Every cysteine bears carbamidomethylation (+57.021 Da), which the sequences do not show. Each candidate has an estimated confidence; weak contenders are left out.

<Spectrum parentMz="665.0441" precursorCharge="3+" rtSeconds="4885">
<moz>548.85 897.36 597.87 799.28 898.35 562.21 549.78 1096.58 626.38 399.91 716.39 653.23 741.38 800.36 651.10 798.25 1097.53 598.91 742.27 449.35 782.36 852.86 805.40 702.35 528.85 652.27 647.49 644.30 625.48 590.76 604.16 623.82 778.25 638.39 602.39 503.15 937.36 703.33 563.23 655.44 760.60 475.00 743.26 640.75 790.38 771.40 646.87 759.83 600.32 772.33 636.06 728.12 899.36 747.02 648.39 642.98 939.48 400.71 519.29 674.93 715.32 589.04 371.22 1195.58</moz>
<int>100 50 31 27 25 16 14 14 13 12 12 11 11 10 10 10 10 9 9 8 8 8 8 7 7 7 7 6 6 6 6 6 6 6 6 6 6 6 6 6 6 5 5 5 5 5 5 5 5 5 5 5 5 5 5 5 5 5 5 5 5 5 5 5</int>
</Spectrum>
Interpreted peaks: y6 = 702.35, y7 = 799.28, y10 = 1096.58, y10++ = 548.85, y11 = 1195.58, y14++ = 771.40, b8 = 798.25, b9 = 897.36, b9++ = 449.35, b11++ = 562.21, b12++ = 597.87, y7-NH3 = 782.36, y7 isotope = 800.36, b9 isotope = 898.35, y10 isotope = 1097.53
Leading candidate: APPSVFAQVPQ[Deamidated]APPVLVFK (0.80)

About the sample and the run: Peptides were generated by digestion with trypsin. Ions fragmented via CID. Fragment m/z values are accurate only to about 0.5.